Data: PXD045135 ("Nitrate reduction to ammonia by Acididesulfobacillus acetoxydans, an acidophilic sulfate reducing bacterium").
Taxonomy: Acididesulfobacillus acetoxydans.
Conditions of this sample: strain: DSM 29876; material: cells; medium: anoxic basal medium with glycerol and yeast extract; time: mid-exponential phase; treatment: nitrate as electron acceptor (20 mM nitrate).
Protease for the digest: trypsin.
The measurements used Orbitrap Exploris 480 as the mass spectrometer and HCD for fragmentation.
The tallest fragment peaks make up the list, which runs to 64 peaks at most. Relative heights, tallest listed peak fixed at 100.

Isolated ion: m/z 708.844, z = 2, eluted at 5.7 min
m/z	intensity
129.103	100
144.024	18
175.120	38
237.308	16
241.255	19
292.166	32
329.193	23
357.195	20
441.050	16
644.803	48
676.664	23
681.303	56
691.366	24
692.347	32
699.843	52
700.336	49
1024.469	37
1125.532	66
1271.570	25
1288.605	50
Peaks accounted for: 1024.469 is y8, 1125.532 is y9, 1288.605 is y10, 644.803 is y10^2, 292.166 is b2, 129.103 is y1-18, 1271.570 is y10-17, 699.843 is p-18^2, 700.336 is p-17^2
Rank 1: KYTYEERENGK (90%)
Calculated monoisotopic mass: 1415.6681 Da | Explained intensity: 62% | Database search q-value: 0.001 | Species: Acididesulfobacillus acetoxydans